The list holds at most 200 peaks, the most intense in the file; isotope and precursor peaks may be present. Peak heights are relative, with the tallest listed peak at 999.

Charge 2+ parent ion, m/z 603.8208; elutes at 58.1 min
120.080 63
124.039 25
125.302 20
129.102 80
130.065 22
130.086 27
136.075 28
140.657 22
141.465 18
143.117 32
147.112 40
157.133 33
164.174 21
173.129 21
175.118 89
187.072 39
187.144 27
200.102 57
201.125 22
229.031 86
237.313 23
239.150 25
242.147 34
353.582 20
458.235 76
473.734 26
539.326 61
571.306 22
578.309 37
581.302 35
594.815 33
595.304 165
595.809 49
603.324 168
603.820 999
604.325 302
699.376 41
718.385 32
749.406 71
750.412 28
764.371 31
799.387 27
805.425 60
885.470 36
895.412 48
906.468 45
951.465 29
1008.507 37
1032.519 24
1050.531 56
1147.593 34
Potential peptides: {"RVSDIQWFR": 0.99}
Mods: none | Calculated mass: 1205.6305 Da | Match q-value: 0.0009 | Neutral mass: 1205.627 Da | Order not fixed by the main ion series: S3-D4, I5-Q6, W7-F8
Peak assignments: F immonium 120.080; y(1) 175.118; b(2)-NH3 239.150; b(4) 458.235; p-H2O++ 594.815; p-NH3++ 595.304; p-NH3++ M+1 595.809; p++ 603.820; p++ M+1 604.325; b(6) 699.376; y(5) 749.406; y(5) M+1 750.412; y(7) 951.465; b(8) 1032.519; y(8) 1050.531

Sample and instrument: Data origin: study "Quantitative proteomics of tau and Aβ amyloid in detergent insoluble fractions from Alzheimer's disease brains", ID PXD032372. The analysed material came from Homo sapiens. Experimental condition: material: frontal cortex; clinical group: Alzheimer's disease. The proteins underwent trypsin digestion. The instrument was Orbitrap Eclipse, and the fragmentation method was HCD.